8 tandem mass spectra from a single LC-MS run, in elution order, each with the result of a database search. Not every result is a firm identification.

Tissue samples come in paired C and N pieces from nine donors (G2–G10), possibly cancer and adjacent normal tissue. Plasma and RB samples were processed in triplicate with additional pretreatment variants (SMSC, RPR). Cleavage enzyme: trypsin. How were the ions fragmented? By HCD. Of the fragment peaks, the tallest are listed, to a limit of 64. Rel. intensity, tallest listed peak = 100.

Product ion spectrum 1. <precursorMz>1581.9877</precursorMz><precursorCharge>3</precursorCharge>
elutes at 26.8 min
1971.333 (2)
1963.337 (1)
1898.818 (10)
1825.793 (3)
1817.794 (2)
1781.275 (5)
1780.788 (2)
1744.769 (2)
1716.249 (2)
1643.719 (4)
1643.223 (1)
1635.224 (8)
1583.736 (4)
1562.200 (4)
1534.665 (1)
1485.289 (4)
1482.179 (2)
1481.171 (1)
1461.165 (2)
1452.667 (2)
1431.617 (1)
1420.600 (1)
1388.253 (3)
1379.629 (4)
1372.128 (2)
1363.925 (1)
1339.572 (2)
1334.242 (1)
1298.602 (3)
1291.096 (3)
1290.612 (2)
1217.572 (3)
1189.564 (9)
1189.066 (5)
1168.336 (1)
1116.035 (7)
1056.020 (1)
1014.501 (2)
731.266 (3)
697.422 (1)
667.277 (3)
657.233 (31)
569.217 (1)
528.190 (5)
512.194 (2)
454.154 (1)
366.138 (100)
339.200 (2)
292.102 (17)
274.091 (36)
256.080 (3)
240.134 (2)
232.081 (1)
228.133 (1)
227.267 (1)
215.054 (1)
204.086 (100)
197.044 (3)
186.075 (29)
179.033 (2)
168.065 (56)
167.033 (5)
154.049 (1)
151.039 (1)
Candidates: no confident match

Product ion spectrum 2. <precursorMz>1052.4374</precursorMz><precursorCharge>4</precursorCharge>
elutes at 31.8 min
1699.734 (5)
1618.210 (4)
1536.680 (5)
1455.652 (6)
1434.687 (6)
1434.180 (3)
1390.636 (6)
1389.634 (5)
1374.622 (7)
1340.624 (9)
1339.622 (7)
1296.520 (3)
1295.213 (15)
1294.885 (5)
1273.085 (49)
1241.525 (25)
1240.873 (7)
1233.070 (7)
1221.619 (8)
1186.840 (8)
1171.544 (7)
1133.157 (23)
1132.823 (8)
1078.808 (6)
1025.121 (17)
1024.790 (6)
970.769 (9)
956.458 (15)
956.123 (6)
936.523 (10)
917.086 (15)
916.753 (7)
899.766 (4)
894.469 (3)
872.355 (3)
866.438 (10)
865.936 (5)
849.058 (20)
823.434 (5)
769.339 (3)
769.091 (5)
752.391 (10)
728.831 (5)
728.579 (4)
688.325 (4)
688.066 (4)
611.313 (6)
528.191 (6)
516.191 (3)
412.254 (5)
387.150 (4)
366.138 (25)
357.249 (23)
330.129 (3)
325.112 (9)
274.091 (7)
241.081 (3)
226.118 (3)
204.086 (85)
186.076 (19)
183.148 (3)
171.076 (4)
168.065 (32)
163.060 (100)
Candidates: unknown

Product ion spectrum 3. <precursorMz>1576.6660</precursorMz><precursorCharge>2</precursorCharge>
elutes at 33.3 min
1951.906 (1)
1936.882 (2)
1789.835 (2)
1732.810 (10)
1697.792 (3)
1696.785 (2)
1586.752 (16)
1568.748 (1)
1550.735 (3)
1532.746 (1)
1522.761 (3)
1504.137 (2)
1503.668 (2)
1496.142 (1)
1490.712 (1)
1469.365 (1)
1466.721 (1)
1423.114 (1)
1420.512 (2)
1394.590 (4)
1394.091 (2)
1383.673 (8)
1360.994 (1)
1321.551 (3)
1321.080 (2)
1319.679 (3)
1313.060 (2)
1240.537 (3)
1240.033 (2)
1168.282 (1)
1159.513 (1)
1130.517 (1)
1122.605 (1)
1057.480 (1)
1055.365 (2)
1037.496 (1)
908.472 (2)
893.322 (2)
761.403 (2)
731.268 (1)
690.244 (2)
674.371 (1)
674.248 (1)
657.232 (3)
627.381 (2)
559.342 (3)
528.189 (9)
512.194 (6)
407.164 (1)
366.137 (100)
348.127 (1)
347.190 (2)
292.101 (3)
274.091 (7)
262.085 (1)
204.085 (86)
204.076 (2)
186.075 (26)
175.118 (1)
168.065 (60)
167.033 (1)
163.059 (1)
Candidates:
1) NM[+15.9949]TLFSDLVAEK carrying about 1769 Da of N-glycan of unsettled composition: 90%
Interpreted peaks:
1951.906 (1) "Y3"
1936.882 (2) "unknown"
1789.835 (2) "Y2"
1732.810 (10) "Y1+Fuc"
1697.792 (3) "unknown"
1696.785 (2) "unknown"
1586.752 (16) "Y1"
1568.748 (1) "unknown"
1550.735 (3) "unknown"
1532.746 (1) "unknown"
1522.761 (3) "unknown"
1504.137 (2) "unknown"
1503.668 (2) "unknown"
1496.142 (1) "unknown"
1490.712 (1) "unknown"
1469.365 (1) "unknown"
1466.721 (1) "unknown"
1423.114 (1) "unknown"
1420.512 (2) "unknown"
1394.590 (4) "unknown"
1394.091 (2) "unknown"
1383.673 (8) "Y0"
1360.994 (1) "unknown"
1321.551 (3) "unknown"
1321.080 (2) "unknown"
1319.679 (3) "unknown"
1313.060 (2) "unknown"
1240.537 (3) "unknown"
1240.033 (2) "unknown"
1168.282 (1) "unknown"
1159.513 (1) "unknown"
1130.517 (1) "unknown"
1122.605 (1) "y10"
1057.480 (1) "Y4²⁺"
1055.365 (2) "unknown"
1037.496 (1) "b9"
908.472 (2) "y8"
893.322 (2) "unknown"
761.403 (2) "y7"
731.268 (1) "unknown"
690.244 (2) "unknown"
674.371 (1) "y6"
674.248 (1) "unknown"
657.232 (3) "unknown"
627.381 (2) "unknown"
559.342 (3) "y5"
528.189 (9) "Hex2HexNAc"
512.194 (6) "HexHexNAcFuc"
407.164 (1) "unknown"
366.137 (100) "HexHexNAc"
348.127 (1) "unknown"
347.190 (2) "y3"
292.101 (3) "unknown"
274.091 (7) "unknown"
262.085 (1) "b2"
204.085 (86) "HexNAc"
204.076 (2) "unknown"
186.075 (26) "HexNAc-H2O"
175.118 (1) "unknown"
168.065 (60) "HexNAc-2H2O"
167.033 (1) "unknown"
163.059 (1) "unknown"

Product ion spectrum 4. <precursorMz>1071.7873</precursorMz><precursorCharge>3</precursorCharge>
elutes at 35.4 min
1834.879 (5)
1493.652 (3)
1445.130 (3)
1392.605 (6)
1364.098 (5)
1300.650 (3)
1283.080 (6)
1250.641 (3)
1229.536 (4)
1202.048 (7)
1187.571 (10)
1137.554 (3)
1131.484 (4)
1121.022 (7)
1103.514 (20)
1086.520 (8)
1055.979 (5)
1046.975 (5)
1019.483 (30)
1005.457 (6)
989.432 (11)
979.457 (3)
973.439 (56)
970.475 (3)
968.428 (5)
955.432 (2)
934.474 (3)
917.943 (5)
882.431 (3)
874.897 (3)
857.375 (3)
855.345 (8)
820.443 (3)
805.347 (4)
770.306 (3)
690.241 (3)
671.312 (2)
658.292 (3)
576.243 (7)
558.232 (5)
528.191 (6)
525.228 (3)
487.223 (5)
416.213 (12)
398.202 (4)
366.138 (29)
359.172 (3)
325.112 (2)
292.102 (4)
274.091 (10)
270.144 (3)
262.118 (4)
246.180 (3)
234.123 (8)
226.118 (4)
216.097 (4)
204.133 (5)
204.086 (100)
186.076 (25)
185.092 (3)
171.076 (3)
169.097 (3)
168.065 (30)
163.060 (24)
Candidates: none found

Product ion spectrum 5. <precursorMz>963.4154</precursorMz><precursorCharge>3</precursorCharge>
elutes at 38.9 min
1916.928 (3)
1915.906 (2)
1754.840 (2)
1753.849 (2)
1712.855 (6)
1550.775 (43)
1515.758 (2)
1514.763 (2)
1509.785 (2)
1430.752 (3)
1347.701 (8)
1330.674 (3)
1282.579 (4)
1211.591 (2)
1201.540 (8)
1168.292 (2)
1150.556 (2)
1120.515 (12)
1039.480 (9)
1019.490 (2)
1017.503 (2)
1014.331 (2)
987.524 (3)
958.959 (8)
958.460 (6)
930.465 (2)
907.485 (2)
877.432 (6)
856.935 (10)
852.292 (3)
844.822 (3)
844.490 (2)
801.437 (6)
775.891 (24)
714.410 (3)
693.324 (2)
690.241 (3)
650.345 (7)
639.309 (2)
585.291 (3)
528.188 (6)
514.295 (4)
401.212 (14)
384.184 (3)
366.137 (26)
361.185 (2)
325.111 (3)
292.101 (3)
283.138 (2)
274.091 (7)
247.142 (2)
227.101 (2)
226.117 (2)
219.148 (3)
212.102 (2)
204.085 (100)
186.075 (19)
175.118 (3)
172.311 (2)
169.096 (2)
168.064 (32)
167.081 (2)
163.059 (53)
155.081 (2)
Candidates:
1) FVNWSSLLPER, glycosylated (about 1541 Da of glycan, composition uncertain): 90%
Interpreted peaks:
1916.928 (3) "unknown"
1915.906 (2) "Y3"
1754.840 (2) "Y2 M+1"
1753.849 (2) "Y2"
1712.855 (6) "unknown"
1550.775 (43) "Y1"
1515.758 (2) "unknown"
1514.763 (2) "unknown"
1509.785 (2) "unknown"
1430.752 (3) "unknown"
1347.701 (8) "Y0"
1330.674 (3) "unknown"
1282.579 (4) "unknown"
1211.591 (2) "unknown"
1201.540 (8) "unknown"
1168.292 (2) "unknown"
1150.556 (2) "unknown"
1120.515 (12) "Y5²⁺"
1039.480 (9) "Y4²⁺"
1019.490 (2) "unknown"
1017.503 (2) "unknown"
1014.331 (2) "unknown"
987.524 (3) "y8"
958.959 (8) "Y3²⁺ M+1"
958.460 (6) "Y3²⁺"
930.465 (2) "b8-NH3"
907.485 (2) "unknown"
877.432 (6) "Y2²⁺"
856.935 (10) "unknown"
852.292 (3) "unknown"
844.822 (3) "unknown"
844.490 (2) "unknown"
801.437 (6) "y7"
775.891 (24) "Y1²⁺"
714.410 (3) "y6"
693.324 (2) "Y4³⁺"
690.241 (3) "unknown"
650.345 (7) "unknown"
639.309 (2) "Y3³⁺"
585.291 (3) "Y2³⁺"
528.188 (6) "Hex2HexNAc"
514.295 (4) "y4"
401.212 (14) "y3"
384.184 (3) "y3-NH3"
366.137 (26) "HexHexNAc"
361.185 (2) "b3"
325.111 (3) "unknown"
292.101 (3) "unknown"
283.138 (2) "unknown"
274.091 (7) "unknown"
247.142 (2) "b2"
227.101 (2) "internal-PE"
226.117 (2) "unknown"
219.148 (3) "a2"
212.102 (2) "unknown"
204.085 (100) "HexNAc"
186.075 (19) "HexNAc-H2O"
175.118 (3) "y1"
172.311 (2) "unknown"
169.096 (2) "unknown"
168.064 (32) "HexNAc-2H2O"
167.081 (2) "unknown"
163.059 (53) "unknown"
155.081 (2) "unknown"

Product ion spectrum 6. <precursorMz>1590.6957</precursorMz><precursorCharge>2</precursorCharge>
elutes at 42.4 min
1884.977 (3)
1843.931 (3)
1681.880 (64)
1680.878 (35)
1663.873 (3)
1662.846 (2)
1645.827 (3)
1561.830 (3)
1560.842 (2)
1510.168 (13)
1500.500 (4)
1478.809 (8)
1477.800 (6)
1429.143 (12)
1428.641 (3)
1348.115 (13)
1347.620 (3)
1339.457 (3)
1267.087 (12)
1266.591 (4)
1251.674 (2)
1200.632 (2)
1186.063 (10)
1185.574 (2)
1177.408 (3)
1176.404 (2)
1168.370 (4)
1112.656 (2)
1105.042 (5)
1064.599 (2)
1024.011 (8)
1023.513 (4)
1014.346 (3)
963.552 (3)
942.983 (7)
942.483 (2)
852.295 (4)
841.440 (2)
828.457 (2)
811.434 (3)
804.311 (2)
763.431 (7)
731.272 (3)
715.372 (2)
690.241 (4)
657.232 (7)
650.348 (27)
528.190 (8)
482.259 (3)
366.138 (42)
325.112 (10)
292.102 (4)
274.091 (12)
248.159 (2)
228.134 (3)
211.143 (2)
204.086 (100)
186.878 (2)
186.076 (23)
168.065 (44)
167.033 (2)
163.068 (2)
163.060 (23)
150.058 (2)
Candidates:
1) LNWTSLLPASFTK with an N-glycan of about 1703 Da, composition not settled: 90%
Interpreted peaks:
1884.977 (3) "unknown"
1843.931 (3) "unknown"
1681.880 (64) "Y1 M+1"
1680.878 (35) "Y1"
1663.873 (3) "unknown"
1662.846 (2) "unknown"
1645.827 (3) "unknown"
1561.830 (3) "unknown"
1560.842 (2) "unknown"
1510.168 (13) "unknown"
1500.500 (4) "unknown"
1478.809 (8) "Y0 M+1"
1477.800 (6) "Y0"
1429.143 (12) "unknown"
1428.641 (3) "unknown"
1348.115 (13) "unknown"
1347.620 (3) "unknown"
1339.457 (3) "unknown"
1267.087 (12) "unknown"
1266.591 (4) "unknown"
1251.674 (2) "unknown"
1200.632 (2) "unknown"
1186.063 (10) "unknown"
1185.574 (2) "unknown"
1177.408 (3) "unknown"
1176.404 (2) "unknown"
1168.370 (4) "unknown"
1112.656 (2) "unknown"
1105.042 (5) "unknown"
1064.599 (2) "y10"
1024.011 (8) "Y3²⁺ M+1"
1023.513 (4) "Y3²⁺"
1014.346 (3) "unknown"
963.552 (3) "y9"
942.983 (7) "unknown"
942.483 (2) "Y2²⁺"
852.295 (4) "unknown"
841.440 (2) "unknown"
828.457 (2) "b7"
811.434 (3) "b7-NH3"
804.311 (2) "unknown"
763.431 (7) "y7"
731.272 (3) "unknown"
715.372 (2) "b6"
690.241 (4) "unknown"
657.232 (7) "unknown"
650.348 (27) "y6"
528.190 (8) "Hex2HexNAc"
482.259 (3) "y4"
366.138 (42) "HexHexNAc"
325.112 (10) "unknown"
292.102 (4) "unknown"
274.091 (12) "unknown"
248.159 (2) "y2"
228.134 (3) "b2"
211.143 (2) "internal-LP"
204.086 (100) "HexNAc"
186.878 (2) "unknown"
186.076 (23) "HexNAc-H2O"
168.065 (44) "HexNAc-2H2O"
167.033 (2) "unknown"
163.068 (2) "unknown"
163.060 (23) "unknown"
150.058 (2) "unknown"

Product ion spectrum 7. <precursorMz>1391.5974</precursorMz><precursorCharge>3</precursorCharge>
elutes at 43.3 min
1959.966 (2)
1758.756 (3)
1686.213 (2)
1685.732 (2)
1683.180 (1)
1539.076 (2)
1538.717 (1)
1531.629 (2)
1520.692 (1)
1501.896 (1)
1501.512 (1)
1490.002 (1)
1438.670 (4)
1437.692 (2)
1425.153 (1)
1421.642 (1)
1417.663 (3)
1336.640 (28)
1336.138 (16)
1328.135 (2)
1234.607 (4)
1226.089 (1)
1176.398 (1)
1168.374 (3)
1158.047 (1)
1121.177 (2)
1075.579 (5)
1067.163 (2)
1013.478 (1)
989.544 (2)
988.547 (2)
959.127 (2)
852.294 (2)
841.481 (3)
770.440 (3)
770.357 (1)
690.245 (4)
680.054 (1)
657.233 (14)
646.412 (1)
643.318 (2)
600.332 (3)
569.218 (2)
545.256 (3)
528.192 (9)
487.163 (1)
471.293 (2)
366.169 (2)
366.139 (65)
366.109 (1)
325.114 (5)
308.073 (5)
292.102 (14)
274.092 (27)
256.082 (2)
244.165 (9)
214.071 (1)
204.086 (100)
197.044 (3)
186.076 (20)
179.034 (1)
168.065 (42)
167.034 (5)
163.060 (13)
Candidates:
1) C[+57.0215]M[+15.9949]WSSALNSLNLSFAGLEQVPK with an N-glycan of about 1703 Da, composition not settled, taking the precursor as the M+2 isotope peak: 90%
Interpreted peaks:
1959.966 (2) "unknown"
1758.756 (3) "unknown"
1686.213 (2) "unknown"
1685.732 (2) "unknown"
1683.180 (1) "unknown"
1539.076 (2) "unknown"
1538.717 (1) "unknown"
1531.629 (2) "unknown"
1520.692 (1) "unknown"
1501.896 (1) "unknown"
1501.512 (1) "unknown"
1490.002 (1) "unknown"
1438.670 (4) "unknown"
1437.692 (2) "Y2²⁺"
1425.153 (1) "unknown"
1421.642 (1) "unknown"
1417.663 (3) "unknown"
1336.640 (28) "Y1²⁺ M+1"
1336.138 (16) "Y1²⁺"
1328.135 (2) "unknown"
1234.607 (4) "Y0²⁺"
1226.089 (1) "unknown"
1176.398 (1) "unknown"
1168.374 (3) "unknown"
1158.047 (1) "unknown"
1121.177 (2) "unknown"
1075.579 (5) "y10"
1067.163 (2) "unknown"
1013.478 (1) "unknown"
989.544 (2) "y9 M+1"
988.547 (2) "y9"
959.127 (2) "unknown"
852.294 (2) "unknown"
841.481 (3) "y8"
770.440 (3) "y7"
770.357 (1) "unknown"
690.245 (4) "unknown"
680.054 (1) "unknown"
657.233 (14) "unknown"
646.412 (1) "unknown"
643.318 (2) "unknown"
600.332 (3) "y5"
569.218 (2) "unknown"
545.256 (3) "unknown"
528.192 (9) "Hex2HexNAc"
487.163 (1) "unknown"
471.293 (2) "y4"
366.169 (2) "unknown"
366.139 (65) "HexHexNAc"
366.109 (1) "unknown"
325.114 (5) "unknown"
308.073 (5) "b2"
292.102 (14) "unknown"
274.092 (27) "unknown"
256.082 (2) "unknown"
244.165 (9) "y2"
214.071 (1) "unknown"
204.086 (100) "HexNAc"
197.044 (3) "unknown"
186.076 (20) "HexNAc-H2O"
179.034 (1) "unknown"
168.065 (42) "HexNAc-2H2O"
167.034 (5) "unknown"
163.060 (13) "unknown"

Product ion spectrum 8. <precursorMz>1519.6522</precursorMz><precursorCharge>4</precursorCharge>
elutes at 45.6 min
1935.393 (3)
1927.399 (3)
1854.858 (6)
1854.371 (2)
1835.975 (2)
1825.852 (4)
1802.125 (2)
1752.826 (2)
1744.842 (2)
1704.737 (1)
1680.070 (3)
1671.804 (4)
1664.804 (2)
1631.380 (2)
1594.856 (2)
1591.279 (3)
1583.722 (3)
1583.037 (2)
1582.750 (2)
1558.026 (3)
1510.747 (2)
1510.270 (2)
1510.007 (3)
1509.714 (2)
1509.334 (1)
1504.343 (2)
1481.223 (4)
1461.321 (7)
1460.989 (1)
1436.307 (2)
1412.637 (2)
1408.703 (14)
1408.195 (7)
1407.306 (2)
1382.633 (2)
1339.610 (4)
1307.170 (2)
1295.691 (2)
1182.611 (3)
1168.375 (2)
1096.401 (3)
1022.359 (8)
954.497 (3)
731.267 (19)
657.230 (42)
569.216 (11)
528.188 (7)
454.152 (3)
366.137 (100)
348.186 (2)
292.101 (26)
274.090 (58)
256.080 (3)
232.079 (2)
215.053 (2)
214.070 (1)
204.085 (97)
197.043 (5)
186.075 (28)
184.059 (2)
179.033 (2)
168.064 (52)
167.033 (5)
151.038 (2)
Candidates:
1) AFENVTDLQWLILDHNLLENSK plus an N-glycan near 3463 Da; its composition is open: 90%
Interpreted peaks:
1935.393 (3) "unknown"
1927.399 (3) "unknown"
1854.858 (6) "unknown"
1854.371 (2) "unknown"
1835.975 (2) "y15"
1825.852 (4) "unknown"
1802.125 (2) "unknown"
1752.826 (2) "Y5²⁺"
1744.842 (2) "unknown"
1704.737 (1) "unknown"
1680.070 (3) "unknown"
1671.804 (4) "Y4²⁺"
1664.804 (2) "unknown"
1631.380 (2) "unknown"
1594.856 (2) "y13"
1591.279 (3) "unknown"
1583.722 (3) "unknown"
1583.037 (2) "unknown"
1582.750 (2) "unknown"
1558.026 (3) "unknown"
1510.747 (2) "unknown"
1510.270 (2) "unknown"
1510.007 (3) "unknown"
1509.714 (2) "unknown"
1509.334 (1) "unknown"
1504.343 (2) "unknown"
1481.223 (4) "Y1+Fuc²⁺"
1461.321 (7) "unknown"
1460.989 (1) "unknown"
1436.307 (2) "unknown"
1412.637 (2) "unknown"
1408.703 (14) "Y1²⁺ M+1"
1408.195 (7) "Y1²⁺"
1407.306 (2) "unknown"
1382.633 (2) "unknown"
1339.610 (4) "unknown"
1307.170 (2) "unknown"
1295.691 (2) "y11"
1182.611 (3) "y10"
1168.375 (2) "unknown"
1096.401 (3) "unknown"
1022.359 (8) "unknown"
954.497 (3) "y8"
731.267 (19) "unknown"
657.230 (42) "HexHexNAcNeuAc"
569.216 (11) "unknown"
528.188 (7) "Hex2HexNAc"
454.152 (3) "unknown"
366.137 (100) "HexHexNAc"
348.186 (2) "y3"
292.101 (26) "NeuAc"
274.090 (58) "NeuAc-H2O"
256.080 (3) "unknown"
232.079 (2) "unknown"
215.053 (2) "unknown"
214.070 (1) "unknown"
204.085 (97) "HexNAc"
197.043 (5) "unknown"
186.075 (28) "HexNAc-H2O"
184.059 (2) "unknown"
179.033 (2) "unknown"
168.064 (52) "HexNAc-2H2O"
167.033 (5) "unknown"
151.038 (2) "unknown"